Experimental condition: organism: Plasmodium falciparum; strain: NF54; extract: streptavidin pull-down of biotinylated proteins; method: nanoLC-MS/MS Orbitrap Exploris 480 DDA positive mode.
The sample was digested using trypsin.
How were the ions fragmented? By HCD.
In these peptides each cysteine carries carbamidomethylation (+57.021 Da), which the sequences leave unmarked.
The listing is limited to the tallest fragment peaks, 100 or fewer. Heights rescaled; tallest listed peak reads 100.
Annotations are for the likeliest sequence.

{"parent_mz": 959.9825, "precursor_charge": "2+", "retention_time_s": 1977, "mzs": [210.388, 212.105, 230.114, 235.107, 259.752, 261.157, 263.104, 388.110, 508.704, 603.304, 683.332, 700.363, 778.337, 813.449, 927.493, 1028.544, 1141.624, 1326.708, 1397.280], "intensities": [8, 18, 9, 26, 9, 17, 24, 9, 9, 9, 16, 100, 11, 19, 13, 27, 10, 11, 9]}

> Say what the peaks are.
int(PN) = 212.105, int(TQ) = 230.114, a2 = 235.107, y2 = 261.157, b2 = 263.104, y6-NH3 = 683.332, y6 = 700.363, b7 = 778.337, y7 = 813.449, y8 = 927.493, y9 = 1028.544, y10 = 1141.624, y12 = 1326.708

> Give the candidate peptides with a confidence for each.
  DFTQTNALTNLPNLDNK: confident, 99%

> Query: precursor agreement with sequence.
Calculated m/z 959.9789 implies an error of +3.8 ppm.

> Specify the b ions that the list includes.
b2 and b7.